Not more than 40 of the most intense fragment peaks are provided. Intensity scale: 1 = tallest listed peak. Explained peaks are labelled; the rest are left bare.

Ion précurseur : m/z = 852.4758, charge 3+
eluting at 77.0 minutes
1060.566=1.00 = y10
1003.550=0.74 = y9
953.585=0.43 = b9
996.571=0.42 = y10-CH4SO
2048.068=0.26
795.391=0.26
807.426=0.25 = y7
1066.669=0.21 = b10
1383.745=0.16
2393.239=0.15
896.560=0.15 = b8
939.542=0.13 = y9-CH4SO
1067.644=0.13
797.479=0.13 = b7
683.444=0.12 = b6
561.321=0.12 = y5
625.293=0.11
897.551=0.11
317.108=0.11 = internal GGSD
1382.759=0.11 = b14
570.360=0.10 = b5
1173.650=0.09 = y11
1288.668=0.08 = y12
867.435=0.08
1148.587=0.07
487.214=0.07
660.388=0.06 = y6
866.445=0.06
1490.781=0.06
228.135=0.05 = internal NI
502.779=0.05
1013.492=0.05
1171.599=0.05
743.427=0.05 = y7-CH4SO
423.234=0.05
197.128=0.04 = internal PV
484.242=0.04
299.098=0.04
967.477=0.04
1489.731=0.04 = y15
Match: KLTNIINVGIGGSDLGPVM[+15.9949]VTEALK
Chance of being right: 0.99
Chemical formula: C112H195N29O36S; Calculated monoisotopic mass: 2554.4040 Da; Source protein: Glucose-6-phosphate isomerase (SMACR_00816, A0A8S9A3C7); Position in protein: 160-184; Protein's organism: Sordaria macrospora

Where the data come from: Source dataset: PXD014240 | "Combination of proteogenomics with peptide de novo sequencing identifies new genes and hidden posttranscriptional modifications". Material from Sordaria macrospora was analysed. Sample details: strain: R19027 (wild type); genotype: wild type; genome: PRJNA391581; material: mycelium; time: 7 days; medium: BMM liquid medium; method: trypsin digestion, pH 8. Digested with trypsin.